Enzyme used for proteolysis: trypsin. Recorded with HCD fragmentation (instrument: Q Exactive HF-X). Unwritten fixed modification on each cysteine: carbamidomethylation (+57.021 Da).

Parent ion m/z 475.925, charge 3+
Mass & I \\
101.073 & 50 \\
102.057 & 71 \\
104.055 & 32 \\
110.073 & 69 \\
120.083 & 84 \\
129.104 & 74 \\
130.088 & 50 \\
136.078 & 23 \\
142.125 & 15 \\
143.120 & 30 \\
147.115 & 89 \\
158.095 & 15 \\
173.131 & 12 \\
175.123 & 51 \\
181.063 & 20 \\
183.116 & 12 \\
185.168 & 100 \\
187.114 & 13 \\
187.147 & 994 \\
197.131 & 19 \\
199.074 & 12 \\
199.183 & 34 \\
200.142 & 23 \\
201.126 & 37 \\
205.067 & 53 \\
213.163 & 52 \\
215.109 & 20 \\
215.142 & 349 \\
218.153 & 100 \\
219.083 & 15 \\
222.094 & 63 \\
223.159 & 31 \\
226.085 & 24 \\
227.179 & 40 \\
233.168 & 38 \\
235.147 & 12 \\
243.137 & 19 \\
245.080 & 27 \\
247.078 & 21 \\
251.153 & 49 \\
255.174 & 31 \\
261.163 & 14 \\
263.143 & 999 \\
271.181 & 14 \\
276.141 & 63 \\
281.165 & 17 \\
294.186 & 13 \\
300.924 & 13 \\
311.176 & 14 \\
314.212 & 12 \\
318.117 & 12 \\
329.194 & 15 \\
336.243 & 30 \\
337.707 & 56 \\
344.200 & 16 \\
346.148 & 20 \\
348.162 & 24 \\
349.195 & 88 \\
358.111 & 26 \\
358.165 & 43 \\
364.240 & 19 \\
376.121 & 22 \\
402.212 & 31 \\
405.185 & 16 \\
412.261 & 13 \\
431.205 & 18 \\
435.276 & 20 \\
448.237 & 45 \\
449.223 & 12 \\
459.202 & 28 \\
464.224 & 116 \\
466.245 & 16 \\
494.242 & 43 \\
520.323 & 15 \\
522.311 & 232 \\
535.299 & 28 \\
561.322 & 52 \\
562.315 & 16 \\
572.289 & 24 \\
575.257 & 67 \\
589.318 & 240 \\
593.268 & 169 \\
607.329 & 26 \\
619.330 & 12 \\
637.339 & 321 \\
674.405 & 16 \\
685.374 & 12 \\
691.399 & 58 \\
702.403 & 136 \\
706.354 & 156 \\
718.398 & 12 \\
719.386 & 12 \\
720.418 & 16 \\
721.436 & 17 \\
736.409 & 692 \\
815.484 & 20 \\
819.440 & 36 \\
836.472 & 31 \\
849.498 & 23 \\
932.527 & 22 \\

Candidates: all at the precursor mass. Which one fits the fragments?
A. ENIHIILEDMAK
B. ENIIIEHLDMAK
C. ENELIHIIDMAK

Option A, ENIHIILEDMAK.

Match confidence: high, 99%
Fragment annotation: y1 147.12; y2 218.15; y3 349.20; y4 464.22; y5 593.27; y6 706.35; y7 819.44; y8 932.53; y9^2 535.30; b4 494.24; b5 607.33; b6 720.42; y1-H2O 129.10; y1-NH3 130.09; y2-H2O 200.14; y2-NH3 201.13; y5-H2O 575.26; b2-H2O 226.09; b5-H2O 589.32; b6-H2O 702.40; b7-H2O 815.48; a1 102.06; a4 466.25; internal-DMA 318.12; internal-EDM-H2O 358.11; internal-LED 358.17; internal-IHI 364.24; internal-EDM 376.12; M immonium 104.06; H immonium 110.07